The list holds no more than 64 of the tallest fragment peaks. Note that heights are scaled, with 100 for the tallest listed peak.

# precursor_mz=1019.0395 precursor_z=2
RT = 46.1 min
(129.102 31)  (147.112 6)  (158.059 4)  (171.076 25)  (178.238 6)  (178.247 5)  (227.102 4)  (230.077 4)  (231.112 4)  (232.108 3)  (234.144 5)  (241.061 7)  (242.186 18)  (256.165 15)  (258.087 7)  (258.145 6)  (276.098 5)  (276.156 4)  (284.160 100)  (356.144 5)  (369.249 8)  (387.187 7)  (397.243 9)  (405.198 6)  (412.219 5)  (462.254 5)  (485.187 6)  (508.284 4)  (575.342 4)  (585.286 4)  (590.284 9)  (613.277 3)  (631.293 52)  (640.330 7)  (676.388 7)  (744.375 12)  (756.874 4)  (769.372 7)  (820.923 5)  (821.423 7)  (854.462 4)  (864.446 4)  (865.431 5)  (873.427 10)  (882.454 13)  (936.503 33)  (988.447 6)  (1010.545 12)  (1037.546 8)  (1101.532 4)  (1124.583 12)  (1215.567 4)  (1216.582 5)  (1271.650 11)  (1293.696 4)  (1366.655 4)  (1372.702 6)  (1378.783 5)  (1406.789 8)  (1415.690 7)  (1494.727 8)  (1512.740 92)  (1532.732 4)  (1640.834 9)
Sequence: (+26)-SGLLKPSINLDELPEEEK
Estimated probability: 85%
Modified residues: an acetaldehyde adduct on the N-terminus
Calculated monoisotopic mass: 2036.0678 Da
Precursor mass error: -1.6 ppm
Share of listed intensity explained: 71%
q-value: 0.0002
Residues the ladder does not order: S1-G2, S7-I8, P14-E15
Fragment matches:
y1 147.11
y2 276.16
y3 405.20
y5 631.29
y6 744.38
y7 873.43
y8 988.45
y9 1101.53
y10 1215.57
y12 1415.69
y13 1512.74
y13^2+ 756.87
y14 1640.83
y14^2+ 820.92
b2 171.08
b3 284.16
b4 397.24
b12 1293.70
b13 1406.79
y1-H2O 129.10
y2-H2O 258.15
y3-H2O 387.19
y5-H2O 613.28
y13-H2O 1494.73
a3 256.17
a4 369.25
a13 1378.78
internal-PE 227.10
internal-LK 242.19
internal-PEE 356.14
internal-PSIN 412.22
internal-PEEE 485.19
internal-PSINLD 640.33
y14^2+ M+1 821.42

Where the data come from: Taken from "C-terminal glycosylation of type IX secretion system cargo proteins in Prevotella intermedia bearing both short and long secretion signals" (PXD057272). The sample originates from Prevotella intermedia ATCC 25611 = DSM 20706. Sample details: strain: ATCC 25611; medium: brain-heart infusion and tryptic soy broth with hemin, vitamin K and cysteine; time: 24 h growth. The digest was prepared with trypsin. MS2 spectra: HCD, acquired on Orbitrap Fusion Lumos.